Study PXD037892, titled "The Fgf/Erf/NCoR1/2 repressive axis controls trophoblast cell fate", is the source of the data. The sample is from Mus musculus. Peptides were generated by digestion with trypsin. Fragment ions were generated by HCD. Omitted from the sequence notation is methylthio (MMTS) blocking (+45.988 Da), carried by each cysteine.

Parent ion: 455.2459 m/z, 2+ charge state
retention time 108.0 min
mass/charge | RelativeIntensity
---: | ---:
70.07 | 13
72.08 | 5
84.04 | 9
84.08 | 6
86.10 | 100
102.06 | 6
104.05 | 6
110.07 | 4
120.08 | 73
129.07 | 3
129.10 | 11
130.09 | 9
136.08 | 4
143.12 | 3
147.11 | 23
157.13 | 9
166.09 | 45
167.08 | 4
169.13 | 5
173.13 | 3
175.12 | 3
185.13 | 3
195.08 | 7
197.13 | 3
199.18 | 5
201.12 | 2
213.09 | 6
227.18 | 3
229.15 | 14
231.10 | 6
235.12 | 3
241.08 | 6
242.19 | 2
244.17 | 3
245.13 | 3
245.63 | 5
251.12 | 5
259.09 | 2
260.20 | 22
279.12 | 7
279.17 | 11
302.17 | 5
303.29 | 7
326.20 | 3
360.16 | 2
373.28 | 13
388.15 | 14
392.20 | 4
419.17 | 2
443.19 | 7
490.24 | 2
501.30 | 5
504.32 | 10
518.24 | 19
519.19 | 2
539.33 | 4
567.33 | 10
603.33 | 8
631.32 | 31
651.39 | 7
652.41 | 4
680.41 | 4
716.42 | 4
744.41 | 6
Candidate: EEFMILK
Match confidence: 0.90
Mods: none
Molecular formula: C42H68N8O12S
Monoisotopic mass: 908.4677 Da
Protein: Steroid hormone receptor ERR2 (Esrrb, Q61539)
Position in protein: 339-345
Species: Mus musculus
Fragment ions: 84.04 -> imm. E-H2O; 84.08 -> imm. K-NH3; 86.10 -> imm. L/I; 102.06 -> a1; 104.05 -> imm. M; 120.08 -> imm. F; 129.10 -> y1-H2O; 130.09 -> y1-NH3; 147.11 -> y1; 199.18 -> internal IL-CO; 227.18 -> internal IL; 231.10 -> a2; 241.08 -> b2-H2O; 242.19 -> y2-H2O; 245.13 -> internal MI; 251.12 -> internal FM-CO; 259.09 -> b2; 260.20 -> y2; 279.12 -> internal FM; 326.20 -> y5++; 373.28 -> y3; 388.15 -> b3-H2O; 392.20 -> internal FMI; 504.32 -> y4; 519.19 -> b4-H2O; 651.39 -> y5